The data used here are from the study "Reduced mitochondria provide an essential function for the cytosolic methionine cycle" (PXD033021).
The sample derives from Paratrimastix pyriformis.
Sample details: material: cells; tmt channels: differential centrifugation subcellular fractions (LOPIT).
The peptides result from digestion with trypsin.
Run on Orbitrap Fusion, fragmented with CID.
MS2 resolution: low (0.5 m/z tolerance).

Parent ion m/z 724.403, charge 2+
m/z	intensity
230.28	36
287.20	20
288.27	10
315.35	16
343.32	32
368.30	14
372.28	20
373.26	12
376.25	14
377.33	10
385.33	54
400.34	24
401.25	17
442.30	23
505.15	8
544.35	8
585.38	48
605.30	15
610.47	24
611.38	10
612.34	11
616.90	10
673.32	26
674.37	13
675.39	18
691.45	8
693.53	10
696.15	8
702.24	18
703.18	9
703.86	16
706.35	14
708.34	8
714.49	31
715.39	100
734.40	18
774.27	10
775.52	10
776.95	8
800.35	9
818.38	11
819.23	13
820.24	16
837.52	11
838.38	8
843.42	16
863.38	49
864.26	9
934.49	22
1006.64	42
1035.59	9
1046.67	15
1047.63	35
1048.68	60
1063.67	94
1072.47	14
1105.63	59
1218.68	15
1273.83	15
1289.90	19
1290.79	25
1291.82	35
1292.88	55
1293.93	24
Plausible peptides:
- (tmt)-IVYEEAEPLR [very high, 99%]
PTMs: a TMT 6/10/11-plex tag on the N-terminus; Formula: C63[13C]4H107N14[15N]O20; Cleavages seen: 8 of 9; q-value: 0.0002; Organism: Paratrimastix pyriformis; Neutral mass: 1446.791 Da; Order not fixed by the main ion series: P8-L9
Assigned peaks:
mz,ion
315.35,a1
343.32,b1
368.30,y3-NH3
385.33,y3
442.30,b2
585.38,y5
605.30,b3
706.35,a4
714.49,y6
715.39,precursor-H2O++
734.40,b4
843.42,y7
863.38,b5
864.26,b5 iso1
934.49,b6
1006.64,y8
1063.67,b7
1105.63,y9
1273.83,b9